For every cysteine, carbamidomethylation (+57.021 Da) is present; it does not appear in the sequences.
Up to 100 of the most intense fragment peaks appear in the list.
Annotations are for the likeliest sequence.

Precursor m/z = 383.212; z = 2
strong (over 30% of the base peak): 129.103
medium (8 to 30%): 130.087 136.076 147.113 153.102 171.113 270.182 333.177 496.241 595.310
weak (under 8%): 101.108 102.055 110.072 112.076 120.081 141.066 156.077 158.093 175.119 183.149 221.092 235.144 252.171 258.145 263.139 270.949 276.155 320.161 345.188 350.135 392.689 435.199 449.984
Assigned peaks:
- y1-18, 129.103
- b2, 171.113
- y3, 333.177
- y1, 147.113
- y4, 496.241
- immonium Y, 136.076
- y5, 595.310
- y1-17, 130.087
- b2-18, 153.102
- b3, 270.182
- VY-28 internal, 235.144
- YG internal, 221.092
- b3-18, 252.171
- y2-18, 258.145
- VYG internal, 320.161
- VY internal, 263.139
- immonium E, 102.055
- YGE internal, 350.135
- y2, 276.155
- immonium K, 101.108
Candidate: GIVYGEK
Match confidence: 99%
Modified residues: none
Theoretical neutral mass: 764.4069 Da
Share of listed intensity explained: 84%
Cleavages seen: 5 of 6
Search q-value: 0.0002
Observed mass: 764.409 Da
Residues whose order the peaks leave open: G1-I2

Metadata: Sample from Equus caballus. Experimental condition: material: synovial fluid; extract: ProteoMiner depleted. For digestion, trypsin was used. The instrument in this experiment was Q Exactive.